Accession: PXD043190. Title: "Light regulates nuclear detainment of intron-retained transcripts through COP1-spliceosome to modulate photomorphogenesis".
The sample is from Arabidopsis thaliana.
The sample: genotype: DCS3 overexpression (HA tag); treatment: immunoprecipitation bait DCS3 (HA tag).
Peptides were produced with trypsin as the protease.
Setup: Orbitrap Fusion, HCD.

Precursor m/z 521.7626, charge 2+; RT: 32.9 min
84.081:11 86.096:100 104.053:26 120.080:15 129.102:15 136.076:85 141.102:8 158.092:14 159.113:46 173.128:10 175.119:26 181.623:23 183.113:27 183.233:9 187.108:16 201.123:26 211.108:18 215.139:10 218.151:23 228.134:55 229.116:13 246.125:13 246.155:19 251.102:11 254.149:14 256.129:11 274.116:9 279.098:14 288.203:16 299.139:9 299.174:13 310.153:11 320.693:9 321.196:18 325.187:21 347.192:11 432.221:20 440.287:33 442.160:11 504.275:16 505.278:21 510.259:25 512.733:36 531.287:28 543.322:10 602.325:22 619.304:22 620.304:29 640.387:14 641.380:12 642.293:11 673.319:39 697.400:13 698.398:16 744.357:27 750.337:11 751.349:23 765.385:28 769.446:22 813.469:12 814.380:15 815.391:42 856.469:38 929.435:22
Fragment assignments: 218.151: y2 +AK; 347.192: y3 +E; 510.259: y4 +Y; 673.319: y5 +Y; 744.357: y6 +A; 815.391: y7 +A; 929.435: y8 +N; 228.134: b2 +LN; 299.174: b3 +A; 129.102: y1-18; 201.123: y2-17; 211.108: b2-17; 84.081: imm. K-17; 86.096: imm. L/I; 136.076: imm. Y
Assignment: LNAAYYEAK (very high)
Modifications: none
Chemical formula: C48H71N11O15
Calculated mass: 1041.5131 Da
Intensity explained: 37%
Backbone bonds with an ion: 7 of 8
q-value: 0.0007
Precursor neutral mass: 1041.511 Da
Likely also present: YDYAVGEAR (2+), giving 175.119: y1; 246.155: y2; 279.098: b2; 432.221: y4; 442.160: b3; 531.287: y5; 602.325: y6; 765.385: y7